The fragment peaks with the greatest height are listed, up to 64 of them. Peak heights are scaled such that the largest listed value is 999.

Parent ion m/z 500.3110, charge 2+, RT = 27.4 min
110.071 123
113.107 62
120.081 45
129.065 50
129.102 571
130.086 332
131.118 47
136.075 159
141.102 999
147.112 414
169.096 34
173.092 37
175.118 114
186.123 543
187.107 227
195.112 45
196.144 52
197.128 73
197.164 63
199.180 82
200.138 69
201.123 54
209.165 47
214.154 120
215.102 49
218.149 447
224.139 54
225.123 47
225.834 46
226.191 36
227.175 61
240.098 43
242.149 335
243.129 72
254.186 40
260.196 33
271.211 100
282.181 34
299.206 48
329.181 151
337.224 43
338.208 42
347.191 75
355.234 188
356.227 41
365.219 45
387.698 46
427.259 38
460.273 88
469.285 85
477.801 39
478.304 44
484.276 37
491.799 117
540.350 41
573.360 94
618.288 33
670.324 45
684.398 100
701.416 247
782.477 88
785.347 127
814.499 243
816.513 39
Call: [+57.0215]-KIQLLEAK (0.50) or K[+57.0215]IQLLEAK (0.40)
Protein match: Protein polybromo-1 (PBRM1, Q86U86) | Protein positions: 1308-1315 | Species: Homo sapiens
Assignments (best match): 147.112 is y1, 218.149 is y2, 347.191 is y3, 460.273 is y4, 573.360 is y5, 701.416 is y6, 814.499 is y7, 186.123 is b1, 299.206 is b2, 540.350 is b4, 782.477 is b6, 129.102 is y1-H2O, 130.086 is y1-NH3, 200.138 is y2-H2O, 201.123 is y2-NH3, 329.181 is y3-H2O, 282.181 is b2-NH3, 271.211 is a2, 491.799 is precursor-NH3++, 199.180 is internal-LL-CO, 214.154 is internal-IQ-CO, 227.175 is internal-LL, 242.149 is internal-IQ, 355.234 is internal-IQL, 484.276 is internal-QLLE

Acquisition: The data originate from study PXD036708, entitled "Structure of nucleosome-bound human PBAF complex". Taxonomy: Homo sapiens. The sample: strain: Expi293F; material: purified recombinant PBAF complex bound to acetylated nucleosome; treatment: DSS cross-linking with ADP-BeF3. Cleavage enzyme: trypsin. Setup: Q Exactive, HCD.